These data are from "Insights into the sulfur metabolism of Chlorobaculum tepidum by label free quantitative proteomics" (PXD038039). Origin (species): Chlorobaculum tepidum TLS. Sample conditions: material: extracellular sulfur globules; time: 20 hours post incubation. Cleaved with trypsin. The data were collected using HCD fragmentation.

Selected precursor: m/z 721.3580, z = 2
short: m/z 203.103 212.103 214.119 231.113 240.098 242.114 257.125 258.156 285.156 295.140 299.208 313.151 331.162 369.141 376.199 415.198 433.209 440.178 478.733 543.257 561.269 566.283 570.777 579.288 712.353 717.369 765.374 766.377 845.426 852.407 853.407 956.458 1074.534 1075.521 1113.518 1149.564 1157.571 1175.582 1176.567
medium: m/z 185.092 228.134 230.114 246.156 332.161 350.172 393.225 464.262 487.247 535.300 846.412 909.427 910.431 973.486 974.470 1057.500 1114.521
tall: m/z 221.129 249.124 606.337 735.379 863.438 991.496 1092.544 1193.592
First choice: TFTTQQEAAAFAR - confident
PTMs: none
Molecular formula: C63H96N18O21
Monoisotopic mass: 1440.6997 Da
Mass error: +1.2 ppm
Intensity explained: 82%
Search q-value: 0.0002
Observed mass: 1440.701 Da
Order not shown by the fragments: T1-F2, A12-R13
Ion assignments:
ion	m/z
y2	246.156
y3	393.225
y4	464.262
y5	535.300
y6	606.337
y7	735.379
y8	863.438
y9	991.496
y10	1092.544
y11	1193.592
b2	249.124
b3	350.172
y3-NH3	376.199
y7-H2O	717.369
y8-H2O	845.426
y8-NH3	846.412
y9-H2O	973.486
y9-NH3	974.470
y9-H2O^2	487.247
y10-H2O	1074.534
y10-NH3	1075.521
y11-H2O	1175.582
y11-NH3	1176.567
b2-H2O	231.113
b3-H2O	332.161
b4-H2O	433.209
b5-H2O	561.269
a2	221.129
precursor-H2O^2	712.353
internal TT-H2O	185.092
internal TT	203.103
internal TQ-H2O	212.103
internal AAA	214.119
internal TQ	230.114
internal QQ	257.125
internal TTQ-H2O	313.151
internal TTQ	331.162